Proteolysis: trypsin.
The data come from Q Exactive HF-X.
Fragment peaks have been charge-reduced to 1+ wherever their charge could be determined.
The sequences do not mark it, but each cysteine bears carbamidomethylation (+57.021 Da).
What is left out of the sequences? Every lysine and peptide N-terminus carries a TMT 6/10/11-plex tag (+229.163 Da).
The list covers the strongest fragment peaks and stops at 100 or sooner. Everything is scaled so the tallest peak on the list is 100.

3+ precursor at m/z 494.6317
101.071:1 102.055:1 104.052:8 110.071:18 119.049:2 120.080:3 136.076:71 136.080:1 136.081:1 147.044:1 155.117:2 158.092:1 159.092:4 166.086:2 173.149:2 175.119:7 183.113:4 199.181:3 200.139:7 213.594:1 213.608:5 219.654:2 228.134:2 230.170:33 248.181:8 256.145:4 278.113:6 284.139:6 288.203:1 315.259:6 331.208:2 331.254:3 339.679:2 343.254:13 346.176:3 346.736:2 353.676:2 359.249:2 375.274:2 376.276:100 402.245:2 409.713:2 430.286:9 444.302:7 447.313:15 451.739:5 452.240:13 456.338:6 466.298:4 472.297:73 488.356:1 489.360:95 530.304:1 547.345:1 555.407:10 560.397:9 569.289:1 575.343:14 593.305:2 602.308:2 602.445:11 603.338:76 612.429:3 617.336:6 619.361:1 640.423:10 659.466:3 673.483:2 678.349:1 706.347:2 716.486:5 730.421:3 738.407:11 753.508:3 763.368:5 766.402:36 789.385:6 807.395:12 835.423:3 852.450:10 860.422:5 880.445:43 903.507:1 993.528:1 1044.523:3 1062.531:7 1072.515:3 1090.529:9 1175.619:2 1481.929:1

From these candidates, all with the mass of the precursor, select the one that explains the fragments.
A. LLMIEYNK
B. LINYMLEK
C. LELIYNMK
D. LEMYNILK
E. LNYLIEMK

Candidate D. b and y ions matched in the spectrum: 3 for A, 3 for B, 3 for C, 10 for D and 2 for E.

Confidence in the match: confident, 99%
Labelled peaks: 376.276 [y1 +K], 489.360 [y2 +L], 602.445 [y3 +I], 716.486 [y4 +N], 343.254 [b1 +L], 472.297 [b2 +E], 603.338 [b3 +M], 766.402 [b4 +Y], 880.445 [b5 +N], 993.528 [b6 +I], 359.249 [y1-NH3], 315.259 [a1], 444.302 [a2], 575.343 [a3], 738.407 [a4], 852.450 [a5], 200.139 [internal NI-CO], 228.134 [internal NI], 278.113 [internal YN], 102.055 [immonium E], 104.052 [immonium M], 136.076 [immonium Y], 230.170 [tag ion]